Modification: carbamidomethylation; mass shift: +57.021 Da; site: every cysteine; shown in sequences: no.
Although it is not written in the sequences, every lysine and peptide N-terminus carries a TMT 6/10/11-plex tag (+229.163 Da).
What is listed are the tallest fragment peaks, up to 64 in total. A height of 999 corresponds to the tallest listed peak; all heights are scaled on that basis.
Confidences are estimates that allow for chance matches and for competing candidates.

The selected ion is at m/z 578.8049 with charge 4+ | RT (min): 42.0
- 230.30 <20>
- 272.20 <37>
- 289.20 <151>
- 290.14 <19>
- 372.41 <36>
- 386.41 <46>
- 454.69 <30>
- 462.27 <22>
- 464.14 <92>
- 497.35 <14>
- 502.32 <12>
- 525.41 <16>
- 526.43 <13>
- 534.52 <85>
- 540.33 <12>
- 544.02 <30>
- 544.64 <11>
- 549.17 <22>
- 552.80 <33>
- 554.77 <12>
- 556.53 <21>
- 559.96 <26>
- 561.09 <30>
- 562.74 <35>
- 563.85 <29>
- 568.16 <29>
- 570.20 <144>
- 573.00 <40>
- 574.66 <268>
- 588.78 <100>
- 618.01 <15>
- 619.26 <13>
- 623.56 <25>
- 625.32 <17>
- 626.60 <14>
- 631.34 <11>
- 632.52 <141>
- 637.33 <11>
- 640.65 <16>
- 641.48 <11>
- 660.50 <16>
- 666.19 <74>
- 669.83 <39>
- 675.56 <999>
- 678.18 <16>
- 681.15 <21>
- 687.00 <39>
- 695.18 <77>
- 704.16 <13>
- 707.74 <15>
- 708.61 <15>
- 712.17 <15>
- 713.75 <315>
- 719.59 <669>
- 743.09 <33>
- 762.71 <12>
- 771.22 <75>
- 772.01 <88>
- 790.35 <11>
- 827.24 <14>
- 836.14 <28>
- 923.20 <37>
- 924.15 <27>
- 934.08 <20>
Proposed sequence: RQQEGGFKPNYMENR
Posterior probability: 99%
Chemical formula: C94[13C]8H160N28[15N]2O29S | Precursor mass error: +0.3 ppm | Explained intensity: 46% | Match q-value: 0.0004 | From protein: Paraspeckle component 1 (Pspc1, Q8R326) | Protein's organism: Mus musculus | Measured neutral mass: 2311.190 Da
Peak assignments: {"289.20": "y2", "462.27": "y7^2+", "464.14": "b8^3+", "534.52": "b10^3+", "549.17": "y4", "574.66": "precursor-H2O^4+", "588.78": "b11^3+", "632.52": "b12^3+ or y8-NH3^2+", "675.56": "b13^3+", "743.09": "y10^2+", "836.14": "y12^2+", "923.20": "y7", "924.15": "y7 M+1"}

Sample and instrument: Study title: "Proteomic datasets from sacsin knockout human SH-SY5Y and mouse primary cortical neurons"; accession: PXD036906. The sample was sourced from Mus musculus. Protease: trypsin. The technique used to fragment the peptides was CID. Low-resolution MS/MS; allow 0.5 m/z on fragment masses.